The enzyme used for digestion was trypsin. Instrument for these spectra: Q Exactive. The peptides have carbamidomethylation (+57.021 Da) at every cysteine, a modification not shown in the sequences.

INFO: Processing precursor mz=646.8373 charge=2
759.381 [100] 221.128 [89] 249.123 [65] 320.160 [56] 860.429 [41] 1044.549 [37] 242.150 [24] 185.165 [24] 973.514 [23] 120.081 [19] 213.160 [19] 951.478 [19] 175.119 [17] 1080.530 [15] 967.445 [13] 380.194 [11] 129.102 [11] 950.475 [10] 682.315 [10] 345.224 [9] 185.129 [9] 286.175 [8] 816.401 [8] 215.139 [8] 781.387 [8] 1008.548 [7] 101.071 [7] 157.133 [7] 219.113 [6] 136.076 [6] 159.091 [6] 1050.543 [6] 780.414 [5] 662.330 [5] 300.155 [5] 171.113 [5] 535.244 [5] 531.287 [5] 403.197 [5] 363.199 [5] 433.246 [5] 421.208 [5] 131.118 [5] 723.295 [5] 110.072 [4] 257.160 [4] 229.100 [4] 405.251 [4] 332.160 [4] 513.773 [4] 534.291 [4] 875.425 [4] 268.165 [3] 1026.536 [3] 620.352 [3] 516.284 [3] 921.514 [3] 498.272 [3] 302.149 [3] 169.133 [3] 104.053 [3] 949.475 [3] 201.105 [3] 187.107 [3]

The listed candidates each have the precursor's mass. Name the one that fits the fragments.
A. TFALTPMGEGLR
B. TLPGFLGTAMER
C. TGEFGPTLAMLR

A. Ion matches (b and y): 13 for A, 3 for B and 1 for C.

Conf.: secure
Matched peaks: 759.38 is y7; 221.13 is a2; 249.12 is b2; 320.16 is b3; 860.43 is y8; 1044.55 is y10; 973.51 is y9; 120.08 is immonium F; 175.12 is y1; 380.19 is y7^2; 345.22 is y3; 185.13 is int. AL; 286.18 is int. ALT; 215.14 is int. LT; 157.13 is int. AL-CO; 219.11 is int. FA; 662.33 is y6; 300.16 is int. EGL; 171.11 is int. GL; 531.29 is y5; 433.25 is b4; 229.10 is int. PM; 405.25 is a4; 513.77 is y10-H2O^2; 534.29 is b5; 268.17 is int. ALT-H2O; 1026.54 is y10-H2O; 516.28 is b5-H2O; 302.15 is b3-H2O; 104.05 is immonium M; 201.11 is int. PM-CO